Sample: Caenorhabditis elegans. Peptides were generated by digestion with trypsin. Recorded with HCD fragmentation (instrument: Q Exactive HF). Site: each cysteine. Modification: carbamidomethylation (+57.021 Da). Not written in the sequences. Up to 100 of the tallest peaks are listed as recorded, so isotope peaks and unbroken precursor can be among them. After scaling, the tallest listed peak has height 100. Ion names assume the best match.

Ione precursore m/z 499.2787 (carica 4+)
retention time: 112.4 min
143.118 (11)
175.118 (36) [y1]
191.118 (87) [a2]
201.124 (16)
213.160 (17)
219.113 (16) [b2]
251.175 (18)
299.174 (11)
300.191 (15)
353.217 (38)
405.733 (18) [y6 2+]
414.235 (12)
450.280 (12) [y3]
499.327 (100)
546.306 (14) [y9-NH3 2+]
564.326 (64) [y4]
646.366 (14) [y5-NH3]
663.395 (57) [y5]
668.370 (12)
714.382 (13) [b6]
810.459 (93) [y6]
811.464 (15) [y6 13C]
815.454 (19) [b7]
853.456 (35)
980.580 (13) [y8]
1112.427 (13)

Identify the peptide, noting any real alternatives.
AFLRPETAQGIFVNFKR
Certainty: 0.99
Alternatives: none close

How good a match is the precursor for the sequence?
From the calculated m/z, 499.2797, an error of -2.0 ppm follows.

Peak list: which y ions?
y1, y3, y4, y5, y6 and y8.

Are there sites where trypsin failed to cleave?
Count: 1. Location: after K16.